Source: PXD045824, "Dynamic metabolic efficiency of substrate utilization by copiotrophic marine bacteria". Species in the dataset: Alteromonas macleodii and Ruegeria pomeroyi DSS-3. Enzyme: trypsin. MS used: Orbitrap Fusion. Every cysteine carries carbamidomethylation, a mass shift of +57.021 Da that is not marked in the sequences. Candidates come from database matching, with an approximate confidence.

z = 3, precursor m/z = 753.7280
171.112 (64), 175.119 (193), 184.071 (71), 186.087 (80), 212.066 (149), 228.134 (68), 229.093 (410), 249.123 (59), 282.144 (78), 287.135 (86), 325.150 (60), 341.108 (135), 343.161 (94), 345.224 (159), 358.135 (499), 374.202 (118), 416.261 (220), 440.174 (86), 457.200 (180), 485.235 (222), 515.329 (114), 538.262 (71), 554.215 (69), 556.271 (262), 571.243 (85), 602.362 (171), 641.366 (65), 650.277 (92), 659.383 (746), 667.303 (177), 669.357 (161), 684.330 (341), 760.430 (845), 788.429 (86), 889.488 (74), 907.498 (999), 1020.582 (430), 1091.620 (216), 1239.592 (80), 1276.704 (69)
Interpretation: NNEVNLPTTGQALFTGSVAGLR
Confidence: 0.99
Alternative assignments: none found
Mods: none
Formula: C97H159N29O33
Monoisotopic mass: 2258.1655 Da
Mass error: -1.5 ppm
Bond coverage: 16 of 21
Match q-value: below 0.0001
Protein: Uncharacterized protein (SPO1272, Q5LTY8)
Species: Ruegeria pomeroyi
Order not shown by the fragments: P7-T9, G10-Q11, G20-L21
Peak annotations: int VA at 171.112, y1 at 175.119, int GQ at 186.087, b2-NH3 at 212.066, int NL at 228.134, b2 at 229.093, int FT at 249.123, int TGQ at 287.135, int NEV-H2O at 325.150, b3-NH3 at 341.108, int NEV at 343.161, y3 at 345.224, b3 at 358.135, y4 at 416.261, b4-NH3 at 440.174, b4 at 457.200, int PTTGQ at 485.235, y5 at 515.329, b5-NH3 at 554.215, int PTTGQA at 556.271, b5 at 571.243, y6 at 602.362, y7-H2O at 641.366, y7 at 659.383, b6-NH3 at 667.303, b6 at 684.330, y8 at 760.430, y16²⁺ at 788.429, y9-H2O at 889.488, y9 at 907.498, y10 at 1020.582, y11 at 1091.620, b12 at 1239.592, y13 at 1276.704